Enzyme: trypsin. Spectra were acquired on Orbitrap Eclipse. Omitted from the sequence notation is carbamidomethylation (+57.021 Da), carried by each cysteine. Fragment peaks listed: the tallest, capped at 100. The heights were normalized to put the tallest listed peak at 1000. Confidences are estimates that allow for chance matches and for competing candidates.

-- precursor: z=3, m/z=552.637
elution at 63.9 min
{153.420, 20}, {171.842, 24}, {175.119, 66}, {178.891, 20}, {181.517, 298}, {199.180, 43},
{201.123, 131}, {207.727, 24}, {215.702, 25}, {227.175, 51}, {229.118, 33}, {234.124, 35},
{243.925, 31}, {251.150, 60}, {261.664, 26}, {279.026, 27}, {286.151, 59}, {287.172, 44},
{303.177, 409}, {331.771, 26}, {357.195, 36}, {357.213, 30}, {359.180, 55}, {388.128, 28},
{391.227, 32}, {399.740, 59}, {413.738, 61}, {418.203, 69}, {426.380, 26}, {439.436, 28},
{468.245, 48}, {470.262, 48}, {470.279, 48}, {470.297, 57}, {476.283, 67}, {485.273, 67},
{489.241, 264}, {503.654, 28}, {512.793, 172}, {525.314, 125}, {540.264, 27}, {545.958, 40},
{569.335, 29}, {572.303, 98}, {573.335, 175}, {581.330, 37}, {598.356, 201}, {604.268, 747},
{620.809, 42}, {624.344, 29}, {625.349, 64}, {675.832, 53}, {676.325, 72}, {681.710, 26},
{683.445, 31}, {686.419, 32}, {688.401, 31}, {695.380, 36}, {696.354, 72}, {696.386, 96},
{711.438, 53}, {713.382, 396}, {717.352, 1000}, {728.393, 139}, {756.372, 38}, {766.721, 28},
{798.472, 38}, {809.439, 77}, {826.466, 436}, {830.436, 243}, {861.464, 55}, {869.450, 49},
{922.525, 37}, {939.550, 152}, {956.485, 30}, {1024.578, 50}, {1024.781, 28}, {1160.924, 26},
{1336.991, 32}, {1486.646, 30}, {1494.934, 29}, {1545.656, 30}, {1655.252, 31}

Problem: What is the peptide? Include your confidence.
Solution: DIKLENILLDADQR - 99%

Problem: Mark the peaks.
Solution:
  175.119 y1
  303.177 y2
  418.203 y3
  489.241 y4
  604.268 y5
  717.352 y6
  359.180 y6++
  830.436 y7
  229.118 b2
  357.213 b3
  470.297 b4
  713.382 b6
  357.195 b6++
  826.466 b7
  413.738 b7++
  939.550 b8
  470.279 b8++
  286.151 y2-NH3
  581.330 b5-H2O
  696.354 b6-NH3
  809.439 b7-NH3
  922.525 b8-NH3
  201.123 a2
  798.472 a7
  199.180 internal-IL-CO
  227.175 internal-IL
  470.262 internal-LENI
  485.273 internal-KLEN

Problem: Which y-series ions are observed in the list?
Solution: y1, y2, y3, y4, y5, y6 and y7.

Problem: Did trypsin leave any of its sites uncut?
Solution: Cleavage was missed after K3, for a total of 1.

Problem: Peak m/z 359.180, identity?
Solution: Peak at m/z 359.180, assigned y6++: the last 6 residues (LDADQR), charge 2+.